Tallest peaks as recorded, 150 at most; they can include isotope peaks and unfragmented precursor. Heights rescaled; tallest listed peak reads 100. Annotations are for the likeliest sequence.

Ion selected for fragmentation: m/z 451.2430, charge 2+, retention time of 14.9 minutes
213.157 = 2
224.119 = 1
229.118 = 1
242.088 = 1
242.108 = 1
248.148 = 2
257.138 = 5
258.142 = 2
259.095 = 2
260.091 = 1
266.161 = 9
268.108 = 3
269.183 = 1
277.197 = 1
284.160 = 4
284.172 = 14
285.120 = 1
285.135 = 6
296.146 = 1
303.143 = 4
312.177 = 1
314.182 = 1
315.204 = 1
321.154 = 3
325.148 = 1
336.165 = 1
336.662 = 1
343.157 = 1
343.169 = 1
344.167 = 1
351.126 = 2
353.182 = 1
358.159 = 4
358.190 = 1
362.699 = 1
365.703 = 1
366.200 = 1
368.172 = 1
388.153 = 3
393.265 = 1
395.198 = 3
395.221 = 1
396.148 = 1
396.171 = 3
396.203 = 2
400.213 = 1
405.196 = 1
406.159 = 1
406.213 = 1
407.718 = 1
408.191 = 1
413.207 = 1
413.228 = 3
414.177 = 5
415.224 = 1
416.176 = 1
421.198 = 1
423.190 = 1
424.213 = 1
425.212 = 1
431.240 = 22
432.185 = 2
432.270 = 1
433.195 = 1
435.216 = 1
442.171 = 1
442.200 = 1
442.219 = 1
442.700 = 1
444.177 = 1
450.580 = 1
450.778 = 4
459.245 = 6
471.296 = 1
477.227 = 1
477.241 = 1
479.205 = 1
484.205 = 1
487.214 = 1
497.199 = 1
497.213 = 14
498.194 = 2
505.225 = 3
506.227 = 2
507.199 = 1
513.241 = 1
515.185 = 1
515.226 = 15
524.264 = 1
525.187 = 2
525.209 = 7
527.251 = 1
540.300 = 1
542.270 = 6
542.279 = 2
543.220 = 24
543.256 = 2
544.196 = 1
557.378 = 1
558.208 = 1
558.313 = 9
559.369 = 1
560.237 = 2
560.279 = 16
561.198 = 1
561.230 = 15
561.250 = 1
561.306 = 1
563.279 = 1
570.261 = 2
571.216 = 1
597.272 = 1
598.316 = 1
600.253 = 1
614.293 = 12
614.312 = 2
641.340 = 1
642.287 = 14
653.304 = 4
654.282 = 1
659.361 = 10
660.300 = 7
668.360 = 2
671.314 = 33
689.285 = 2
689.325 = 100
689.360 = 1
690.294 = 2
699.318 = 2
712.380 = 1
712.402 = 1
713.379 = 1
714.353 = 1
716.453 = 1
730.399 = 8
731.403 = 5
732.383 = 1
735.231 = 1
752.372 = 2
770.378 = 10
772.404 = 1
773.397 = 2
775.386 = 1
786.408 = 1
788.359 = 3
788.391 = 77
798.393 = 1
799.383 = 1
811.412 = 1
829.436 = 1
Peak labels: y2 = 284.172, y3 = 431.240, y4 = 560.279, y5 = 689.325, y6 = 788.391, b2 = 213.157, y2-H2O = 266.161, y3-H2O = 413.228, y4-H2O = 542.270, y4-NH3 = 543.256, y5-H2O = 671.314, y5-H2O²⁺ = 336.165, y6-H2O = 770.378, internal VE = 229.118, internal FH-CO = 257.138, internal FH = 285.135, internal VEE = 358.159, internal EEF = 406.159, internal EFH = 414.177, internal VEEF = 505.225, internal EEFH = 543.220, internal VEEF iso1 = 506.227
Sequence: IVEEFHK
Estimated confidence: very strong, 99%
Competing matches: nothing close
Theoretical neutral mass: 900.4705 Da; Intensity explained: 57%; Backbone bonds with an ion: 5 of 6; Protein match: Isoleucine--tRNA ligase (ileS, Q9AAA5); Protein positions: 180-186; Taxon: Caulobacter vibrioides; Order not fixed by the main ion series: H6-K7

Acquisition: Sample organism: Caulobacter vibrioides NA1000. Conditions of this sample: strain: NA1000; medium: PYE. Peptides were generated by digestion with trypsin. For these measurements the instrument was timsTOF Pro.